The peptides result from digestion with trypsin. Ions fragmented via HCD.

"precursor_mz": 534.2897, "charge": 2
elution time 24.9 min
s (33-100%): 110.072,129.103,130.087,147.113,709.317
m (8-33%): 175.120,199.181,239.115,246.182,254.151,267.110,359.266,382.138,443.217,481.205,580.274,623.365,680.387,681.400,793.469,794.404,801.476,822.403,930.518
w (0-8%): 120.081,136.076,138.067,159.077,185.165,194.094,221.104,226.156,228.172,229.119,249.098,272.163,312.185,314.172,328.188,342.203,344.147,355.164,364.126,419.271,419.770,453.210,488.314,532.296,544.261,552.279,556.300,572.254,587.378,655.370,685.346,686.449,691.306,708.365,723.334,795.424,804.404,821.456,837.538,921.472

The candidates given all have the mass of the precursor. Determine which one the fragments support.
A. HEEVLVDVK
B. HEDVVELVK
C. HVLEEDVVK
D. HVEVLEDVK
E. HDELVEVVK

Best fit: B
Matched b and y ions: 7 for A, 16 for B, 6 for C, 5 for D and 8 for E.

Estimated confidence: 99%
Interpreted peaks: 110.072 is immonium H; 129.103 is y1-H2O; 130.087 is y1-NH3; 147.113 is y1; 228.172 is y2-H2O; 229.119 is internal VE; 239.115 is a2; 246.182 is y2; 249.098 is b2-H2O; 267.110 is b2; 314.172 is internal DVV; 328.188 is internal VVE; 342.203 is internal VEL; 344.147 is internal EDV; 355.164 is b6^2+; 359.266 is y3; 364.126 is b3-H2O; 382.138 is b3; 443.217 is internal EDVV; 453.210 is a4; 481.205 is b4; 488.314 is y4; 552.279 is a5; 580.274 is b5; 587.378 is y5; 686.449 is y6; 691.306 is b6-H2O; 709.317 is b6; 794.404 is a7; 801.476 is y7; 822.403 is b7; 921.472 is b8; 930.518 is y8
Another precursor seems to contribute: GTLLGPLHTR, charge 2, m/z 532.81; its peaks: 159.077 is b2; 175.120 is y1; 272.163 is b3; 623.365 is y5; 680.387 is y6; 793.469 is y7